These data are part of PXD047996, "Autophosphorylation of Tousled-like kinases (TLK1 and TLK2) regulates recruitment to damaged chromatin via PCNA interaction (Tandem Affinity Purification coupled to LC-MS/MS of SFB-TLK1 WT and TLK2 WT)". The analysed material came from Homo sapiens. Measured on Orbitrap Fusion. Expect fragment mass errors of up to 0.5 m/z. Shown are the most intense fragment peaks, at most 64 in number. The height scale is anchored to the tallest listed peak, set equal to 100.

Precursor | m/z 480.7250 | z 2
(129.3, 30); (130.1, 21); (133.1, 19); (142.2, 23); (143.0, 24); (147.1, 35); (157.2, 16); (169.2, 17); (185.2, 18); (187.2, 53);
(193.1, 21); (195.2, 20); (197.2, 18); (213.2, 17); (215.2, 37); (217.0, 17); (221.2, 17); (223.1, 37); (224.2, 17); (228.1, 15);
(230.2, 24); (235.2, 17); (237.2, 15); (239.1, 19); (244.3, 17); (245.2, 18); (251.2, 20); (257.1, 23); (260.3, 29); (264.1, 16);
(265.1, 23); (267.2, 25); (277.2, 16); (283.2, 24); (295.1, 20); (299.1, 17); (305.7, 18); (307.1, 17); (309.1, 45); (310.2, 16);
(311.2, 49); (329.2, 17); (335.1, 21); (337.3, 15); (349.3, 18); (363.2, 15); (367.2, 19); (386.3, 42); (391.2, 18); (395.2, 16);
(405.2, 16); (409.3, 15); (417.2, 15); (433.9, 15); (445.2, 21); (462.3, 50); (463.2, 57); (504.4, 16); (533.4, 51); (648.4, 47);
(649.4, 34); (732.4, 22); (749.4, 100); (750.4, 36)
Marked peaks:
147.1 → y1
187.2 → a2
197.2 → b2-H2O
215.2 → b2
329.2 → y3-H3PO4
386.3 → y4-H3PO4
533.4 → y5-H3PO4
648.4 → y6-H3PO4
749.4 → y7-H3PO4
750.4 → y7-H3PO4 13C
Putative IDs: {"ITDFGLS[Phospho]K": "almost certain, 99%"}
PTMs: phosphorylation on S7; Precursor mass error: -1.1 ppm; Share of listed intensity explained: 27%; Bond coverage: 2 of 7; Order not fixed by the main ion series: I1-T2, D3-S7